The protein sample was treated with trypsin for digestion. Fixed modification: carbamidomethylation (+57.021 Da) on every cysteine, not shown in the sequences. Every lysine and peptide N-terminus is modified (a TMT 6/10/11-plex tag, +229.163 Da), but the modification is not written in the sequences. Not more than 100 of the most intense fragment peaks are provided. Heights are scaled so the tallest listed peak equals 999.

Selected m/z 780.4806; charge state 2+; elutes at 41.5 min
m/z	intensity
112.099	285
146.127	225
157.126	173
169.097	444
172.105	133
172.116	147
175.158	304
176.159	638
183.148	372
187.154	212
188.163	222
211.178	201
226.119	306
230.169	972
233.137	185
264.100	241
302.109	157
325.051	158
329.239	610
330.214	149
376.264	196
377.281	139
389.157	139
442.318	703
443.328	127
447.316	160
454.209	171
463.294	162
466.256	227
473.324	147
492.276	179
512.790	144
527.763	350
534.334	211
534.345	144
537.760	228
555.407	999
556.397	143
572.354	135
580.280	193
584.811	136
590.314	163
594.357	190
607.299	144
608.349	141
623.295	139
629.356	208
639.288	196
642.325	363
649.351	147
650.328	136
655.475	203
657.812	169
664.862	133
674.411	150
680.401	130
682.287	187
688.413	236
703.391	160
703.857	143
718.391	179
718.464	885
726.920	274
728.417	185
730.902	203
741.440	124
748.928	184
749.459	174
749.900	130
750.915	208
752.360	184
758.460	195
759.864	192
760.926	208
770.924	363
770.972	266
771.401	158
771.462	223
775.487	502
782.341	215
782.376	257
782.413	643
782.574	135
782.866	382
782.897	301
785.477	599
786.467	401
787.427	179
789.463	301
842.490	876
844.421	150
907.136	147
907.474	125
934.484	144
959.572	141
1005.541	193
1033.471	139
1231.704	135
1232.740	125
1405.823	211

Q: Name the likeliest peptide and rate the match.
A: {"VLLYGPPGTGK": "secure"}

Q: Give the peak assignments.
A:
mz,ion
555.407,b3
230.169,cleaved tag
718.464,b4
842.490,y7
442.318,b2
329.239,b1
785.477,y6
775.487,b5
688.413,y5
771.462,prec-H2O^2
1005.541,y8
534.345,y3
1231.704,y10

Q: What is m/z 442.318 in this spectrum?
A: What appears at m/z 442.318 is b2, namely the first 2 residues (VL), charge 1+.

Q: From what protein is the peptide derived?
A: Regulatory particle triple-A ATPase subunit 1 (HaLaN_24224, A0A6A0A276, Haematococcus lacustris), residues 50 to 60; it is shared, with other genes numbering 3.

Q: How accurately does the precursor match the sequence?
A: m/z (calc) = 780.4817; error = -1.4 ppm.

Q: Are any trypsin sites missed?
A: Count: 0.